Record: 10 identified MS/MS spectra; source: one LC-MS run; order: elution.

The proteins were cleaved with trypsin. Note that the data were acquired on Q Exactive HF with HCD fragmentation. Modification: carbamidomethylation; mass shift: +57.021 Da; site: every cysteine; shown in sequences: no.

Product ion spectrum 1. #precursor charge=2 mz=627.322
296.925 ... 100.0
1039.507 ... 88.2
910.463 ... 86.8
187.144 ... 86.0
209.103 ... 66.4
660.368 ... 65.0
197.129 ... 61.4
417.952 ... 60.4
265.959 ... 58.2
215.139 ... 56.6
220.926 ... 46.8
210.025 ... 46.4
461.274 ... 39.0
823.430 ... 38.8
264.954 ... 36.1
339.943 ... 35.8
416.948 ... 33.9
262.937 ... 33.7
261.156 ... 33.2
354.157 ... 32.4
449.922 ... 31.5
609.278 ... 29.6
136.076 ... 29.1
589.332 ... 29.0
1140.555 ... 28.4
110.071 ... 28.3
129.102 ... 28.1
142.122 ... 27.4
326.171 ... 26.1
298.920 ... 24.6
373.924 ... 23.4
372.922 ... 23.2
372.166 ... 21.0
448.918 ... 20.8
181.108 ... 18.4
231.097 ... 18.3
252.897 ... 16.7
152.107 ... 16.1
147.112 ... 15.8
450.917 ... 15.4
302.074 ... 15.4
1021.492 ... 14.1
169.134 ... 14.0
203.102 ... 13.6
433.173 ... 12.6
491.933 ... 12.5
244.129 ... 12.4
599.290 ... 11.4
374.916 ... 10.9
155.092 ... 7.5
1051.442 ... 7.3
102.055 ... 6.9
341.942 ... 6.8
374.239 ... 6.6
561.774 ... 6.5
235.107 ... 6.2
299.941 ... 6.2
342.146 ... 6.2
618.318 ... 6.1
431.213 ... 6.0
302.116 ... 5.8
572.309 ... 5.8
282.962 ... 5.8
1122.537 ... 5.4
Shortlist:
* LTESYAQSLNK 99%
Marked peaks:
147.112: y1
261.156: y2
374.239: y3
461.274: y4
589.332: y5
660.368: y6
823.430: y7
910.463: y8
1039.507: y9
1140.555: y10
215.139: b2
431.213: b4
129.102: y1-H2O
244.129: y2-NH3
572.309: y5-NH3
1021.492: y9-H2O
1122.537: y10-H2O
561.774: y10-H2O++
197.129: b2-H2O
326.171: b3-H2O
187.144: a2
618.318: prec-H2O++
203.102: int TE-CO
231.097: int TE
235.107: int YA
102.055: immonium E
136.076: immonium Y

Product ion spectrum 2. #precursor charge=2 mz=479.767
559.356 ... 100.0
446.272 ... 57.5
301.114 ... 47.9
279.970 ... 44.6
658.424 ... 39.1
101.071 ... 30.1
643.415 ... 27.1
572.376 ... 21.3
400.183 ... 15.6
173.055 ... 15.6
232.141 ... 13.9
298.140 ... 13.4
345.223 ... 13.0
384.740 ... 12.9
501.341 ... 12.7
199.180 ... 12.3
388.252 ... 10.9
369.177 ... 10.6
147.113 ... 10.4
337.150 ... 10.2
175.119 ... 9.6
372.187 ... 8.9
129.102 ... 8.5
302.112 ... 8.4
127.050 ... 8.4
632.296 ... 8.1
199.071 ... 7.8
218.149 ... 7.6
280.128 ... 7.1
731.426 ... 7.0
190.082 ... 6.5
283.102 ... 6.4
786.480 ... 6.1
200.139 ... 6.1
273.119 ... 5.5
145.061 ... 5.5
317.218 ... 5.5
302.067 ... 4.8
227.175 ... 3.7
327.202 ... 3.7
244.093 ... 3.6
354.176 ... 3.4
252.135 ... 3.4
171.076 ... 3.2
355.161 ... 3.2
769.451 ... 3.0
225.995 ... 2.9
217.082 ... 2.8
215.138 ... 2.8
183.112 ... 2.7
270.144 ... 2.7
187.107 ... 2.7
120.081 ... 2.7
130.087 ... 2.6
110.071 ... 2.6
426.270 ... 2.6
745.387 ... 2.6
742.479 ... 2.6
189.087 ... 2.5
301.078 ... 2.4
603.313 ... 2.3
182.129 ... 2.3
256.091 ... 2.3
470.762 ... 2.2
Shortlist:
* GDQVITIGR 90%
Marked peaks:
175.119: y1
232.141: y2
345.223: y3
446.272: y4
559.356: y5
658.424: y6
786.480: y7
173.055: b2
301.114: b3
400.183: b4
769.451: y7-NH3
384.740: y7-H2O++
283.102: b3-H2O
145.061: a2
273.119: a3
372.187: a4
470.762: prec-H2O++
215.138: int IT
244.093: int DQ
101.071: immonium Q
Looks chimeric with: ESVAAIAVAK, charge 2, m/z 479.78; its peaks: y1 147.113, b2 217.082, y2 218.149, y3 317.218, y4 388.252, y5 501.341, y6 572.376, y7 643.415, y8 742.479

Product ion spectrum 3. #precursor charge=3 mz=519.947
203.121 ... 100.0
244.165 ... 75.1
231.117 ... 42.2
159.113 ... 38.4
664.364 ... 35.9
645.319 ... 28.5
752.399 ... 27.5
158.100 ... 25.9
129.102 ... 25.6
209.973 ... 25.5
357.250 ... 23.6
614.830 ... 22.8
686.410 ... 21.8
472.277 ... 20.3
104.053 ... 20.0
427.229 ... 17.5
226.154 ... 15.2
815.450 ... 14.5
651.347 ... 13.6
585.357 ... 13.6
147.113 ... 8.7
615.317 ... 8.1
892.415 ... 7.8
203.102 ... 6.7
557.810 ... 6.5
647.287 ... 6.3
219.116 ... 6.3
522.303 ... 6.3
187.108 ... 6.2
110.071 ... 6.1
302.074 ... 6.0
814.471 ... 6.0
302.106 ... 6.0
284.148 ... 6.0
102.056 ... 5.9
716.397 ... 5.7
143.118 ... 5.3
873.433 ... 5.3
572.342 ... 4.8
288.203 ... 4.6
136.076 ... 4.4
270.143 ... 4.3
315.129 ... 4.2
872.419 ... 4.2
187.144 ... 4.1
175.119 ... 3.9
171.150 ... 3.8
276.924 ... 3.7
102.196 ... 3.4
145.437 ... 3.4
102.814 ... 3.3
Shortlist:
* MVVNGDKTQIDLPK 98%
Marked peaks:
147.113: y1
244.165: y2
357.250: y3
472.277: y4
585.357: y5
814.471: y7
557.810: y10++
614.830: y11++
664.364: y12++
231.117: b2
129.102: y1-H2O
226.154: y2-H2O
203.121: a2
104.053: immonium M

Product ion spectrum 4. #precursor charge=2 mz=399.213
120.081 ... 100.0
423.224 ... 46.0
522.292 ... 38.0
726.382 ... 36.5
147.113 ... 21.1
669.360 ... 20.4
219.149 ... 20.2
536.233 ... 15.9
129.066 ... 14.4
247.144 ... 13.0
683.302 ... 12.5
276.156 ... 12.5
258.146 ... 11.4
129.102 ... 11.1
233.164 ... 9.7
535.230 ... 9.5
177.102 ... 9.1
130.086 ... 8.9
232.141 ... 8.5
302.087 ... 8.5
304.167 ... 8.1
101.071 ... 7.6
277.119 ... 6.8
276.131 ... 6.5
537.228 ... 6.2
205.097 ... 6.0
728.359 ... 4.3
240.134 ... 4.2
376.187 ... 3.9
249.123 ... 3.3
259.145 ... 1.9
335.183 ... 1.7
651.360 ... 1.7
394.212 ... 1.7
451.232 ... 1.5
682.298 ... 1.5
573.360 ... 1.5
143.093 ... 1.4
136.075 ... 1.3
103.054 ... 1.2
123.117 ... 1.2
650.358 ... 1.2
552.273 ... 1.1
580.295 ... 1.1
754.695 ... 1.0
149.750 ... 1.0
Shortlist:
* AGFVFEK 99%
Marked peaks:
147.113: y1
276.156: y2
423.224: y3
522.292: y4
669.360: y5
335.183: y5++
726.382: y6
129.066: b2
276.131: b3
129.102: y1-H2O
130.086: y1-NH3
258.146: y2-H2O
101.071: a2
177.102: int GF-CO
205.097: int GF
219.149: int FV-CO
247.144: int FV
249.123: int FE-CO
277.119: int FE
304.167: int GFV
376.187: int VFE
394.212: int FVF
451.232: int GFVF
120.081: immonium F

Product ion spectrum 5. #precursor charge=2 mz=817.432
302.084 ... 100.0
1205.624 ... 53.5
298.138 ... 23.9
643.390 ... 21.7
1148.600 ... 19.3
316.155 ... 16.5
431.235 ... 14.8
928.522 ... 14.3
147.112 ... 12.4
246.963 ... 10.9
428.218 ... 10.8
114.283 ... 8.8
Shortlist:
* VSELGGYDGIVIQQR 90%
Marked peaks:
431.235: y3
643.390: y5
928.522: y8
1148.600: y10
1205.624: y11
316.155: b3
298.138: b3-H2O

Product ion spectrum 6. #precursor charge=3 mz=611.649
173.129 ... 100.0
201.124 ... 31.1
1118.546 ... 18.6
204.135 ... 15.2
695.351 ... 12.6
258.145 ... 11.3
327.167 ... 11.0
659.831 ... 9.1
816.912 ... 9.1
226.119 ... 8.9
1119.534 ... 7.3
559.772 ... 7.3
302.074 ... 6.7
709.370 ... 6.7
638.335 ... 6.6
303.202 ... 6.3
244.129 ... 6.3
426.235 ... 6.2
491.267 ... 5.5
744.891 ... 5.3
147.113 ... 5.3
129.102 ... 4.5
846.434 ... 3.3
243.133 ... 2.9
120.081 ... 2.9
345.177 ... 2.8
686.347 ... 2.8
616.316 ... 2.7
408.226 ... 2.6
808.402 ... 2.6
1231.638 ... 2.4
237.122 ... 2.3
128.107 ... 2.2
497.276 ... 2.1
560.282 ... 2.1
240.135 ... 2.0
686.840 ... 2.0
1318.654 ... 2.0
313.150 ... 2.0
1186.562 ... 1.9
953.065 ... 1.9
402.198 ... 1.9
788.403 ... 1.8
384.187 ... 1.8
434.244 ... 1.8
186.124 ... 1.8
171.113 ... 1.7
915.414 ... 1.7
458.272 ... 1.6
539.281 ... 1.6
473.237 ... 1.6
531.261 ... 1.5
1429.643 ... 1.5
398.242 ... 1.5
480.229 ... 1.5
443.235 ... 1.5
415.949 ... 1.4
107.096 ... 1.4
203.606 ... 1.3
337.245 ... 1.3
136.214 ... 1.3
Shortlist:
* SLGSVASIGNTHAFGMVGK 99%
Marked peaks:
147.113: y1
204.135: y2
303.202: y3
434.244: y4
491.267: y5
638.335: y6
709.370: y7
846.434: y8
531.261: y10++
1118.546: y11
559.772: y11++
1231.638: y12
616.316: y12++
1318.654: y13
659.831: y13++
695.351: y14++
744.891: y15++
788.403: y16++
816.912: y17++
201.124: b2
258.145: b3
345.177: b4
129.102: y1-H2O
186.124: y2-H2O
686.347: y14-H2O++
686.840: y14-NH3++
808.402: y17-NH3++
240.135: b3-H2O
327.167: b4-H2O
426.235: b5-H2O
497.276: b6-H2O
173.129: a2
171.113: int LG
226.119: int GSV-H2O
244.129: int GSV
120.081: immonium F

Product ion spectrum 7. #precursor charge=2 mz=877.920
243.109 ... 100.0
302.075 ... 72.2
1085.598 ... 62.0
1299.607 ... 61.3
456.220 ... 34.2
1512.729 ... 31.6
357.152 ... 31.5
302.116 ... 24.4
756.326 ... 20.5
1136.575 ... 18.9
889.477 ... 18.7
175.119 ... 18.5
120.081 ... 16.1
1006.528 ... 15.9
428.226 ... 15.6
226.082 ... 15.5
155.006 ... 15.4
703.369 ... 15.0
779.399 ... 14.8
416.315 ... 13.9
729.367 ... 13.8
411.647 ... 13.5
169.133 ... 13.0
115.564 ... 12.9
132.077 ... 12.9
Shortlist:
* NQNVYEEVNLDYVR 90%
Marked peaks:
175.119: y1
779.399: y6
1136.575: y9
1299.607: y10
1512.729: y12
243.109: b2
357.152: b3
456.220: b4
226.082: b2-NH3
428.226: a4

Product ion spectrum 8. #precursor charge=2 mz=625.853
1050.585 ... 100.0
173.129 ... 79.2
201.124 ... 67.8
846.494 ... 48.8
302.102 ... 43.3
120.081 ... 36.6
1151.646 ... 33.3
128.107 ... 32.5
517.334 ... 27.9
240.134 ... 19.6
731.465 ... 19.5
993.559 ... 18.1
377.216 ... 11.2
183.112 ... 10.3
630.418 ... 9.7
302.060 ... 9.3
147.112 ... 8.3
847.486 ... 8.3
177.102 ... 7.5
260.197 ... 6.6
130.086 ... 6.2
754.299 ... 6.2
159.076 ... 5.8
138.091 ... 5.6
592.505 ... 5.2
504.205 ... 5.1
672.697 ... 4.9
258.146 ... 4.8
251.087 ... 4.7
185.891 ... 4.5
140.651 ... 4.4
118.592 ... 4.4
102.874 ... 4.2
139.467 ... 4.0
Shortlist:
* VTGFDTLGSLLK 99%
Marked peaks:
147.112: y1
260.197: y2
517.334: y5
630.418: y6
731.465: y7
846.494: y8
993.559: y9
1050.585: y10
201.124: b2
258.146: b3
130.086: y1-NH3
183.112: b2-H2O
240.134: b3-H2O
173.129: a2
159.076: int TG
120.081: immonium F

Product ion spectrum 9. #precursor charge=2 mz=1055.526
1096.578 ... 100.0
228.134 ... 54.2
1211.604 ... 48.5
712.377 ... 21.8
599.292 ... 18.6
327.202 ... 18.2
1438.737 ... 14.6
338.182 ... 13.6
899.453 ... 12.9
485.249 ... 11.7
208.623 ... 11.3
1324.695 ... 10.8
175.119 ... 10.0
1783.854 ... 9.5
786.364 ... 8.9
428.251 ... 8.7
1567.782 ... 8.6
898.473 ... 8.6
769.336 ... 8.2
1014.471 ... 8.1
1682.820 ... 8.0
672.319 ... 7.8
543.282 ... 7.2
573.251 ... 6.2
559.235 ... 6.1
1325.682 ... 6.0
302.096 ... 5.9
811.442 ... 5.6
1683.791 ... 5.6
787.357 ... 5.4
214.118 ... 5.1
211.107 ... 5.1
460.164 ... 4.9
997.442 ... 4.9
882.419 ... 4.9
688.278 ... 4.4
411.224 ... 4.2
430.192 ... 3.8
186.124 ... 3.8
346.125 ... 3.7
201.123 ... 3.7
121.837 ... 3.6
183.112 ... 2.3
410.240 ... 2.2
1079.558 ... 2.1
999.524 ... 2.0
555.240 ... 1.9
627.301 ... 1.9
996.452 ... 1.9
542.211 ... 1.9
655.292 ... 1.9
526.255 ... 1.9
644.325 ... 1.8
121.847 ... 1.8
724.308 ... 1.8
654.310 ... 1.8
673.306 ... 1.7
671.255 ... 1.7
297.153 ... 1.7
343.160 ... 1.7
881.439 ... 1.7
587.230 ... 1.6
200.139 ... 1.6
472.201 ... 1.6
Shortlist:
* INVTDENLDPTSVLNFYR 99%
Marked peaks:
175.119: y1
338.182: y2
485.249: y3
599.292: y4
712.377: y5
811.442: y6
898.473: y7
999.524: y8
1096.578: y9
1211.604: y10
1324.695: y11
1438.737: y12
1567.782: y13
1682.820: y14
1783.854: y15
228.134: b2
327.202: b3
428.251: b4
543.282: b5
672.319: b6
786.364: b7
899.453: b8
1014.471: b9
1079.558: y9-NH3
211.107: b2-NH3
410.240: b4-H2O
411.224: b4-NH3
526.255: b5-NH3
654.310: b6-H2O
655.292: b6-NH3
769.336: b7-NH3
881.439: b8-H2O
882.419: b8-NH3
996.452: b9-H2O
997.442: b9-NH3
200.139: a2
644.325: a6
183.112: int VT-H2O
186.124: int NV-CO
201.123: int VT
214.118: int NV
343.160: int NLD
346.125: int TDE
430.192: int NVTD
460.164: int TDEN
472.201: int DENL

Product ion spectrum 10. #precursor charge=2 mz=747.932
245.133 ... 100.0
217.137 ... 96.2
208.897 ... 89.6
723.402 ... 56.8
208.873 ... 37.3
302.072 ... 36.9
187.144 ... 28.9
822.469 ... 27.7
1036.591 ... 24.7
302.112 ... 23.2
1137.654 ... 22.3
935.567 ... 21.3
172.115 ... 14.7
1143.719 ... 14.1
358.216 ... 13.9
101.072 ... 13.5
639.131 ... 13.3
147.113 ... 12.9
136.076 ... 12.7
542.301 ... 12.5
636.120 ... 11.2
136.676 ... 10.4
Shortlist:
* MLLTTLVASAAYLK 99%
Marked peaks:
147.113: y1
723.402: y7
822.469: y8
935.567: y9
1036.591: y10
1137.654: y11
245.133: b2
358.216: b3
542.301: b5-H2O
217.137: a2
136.076: immonium Y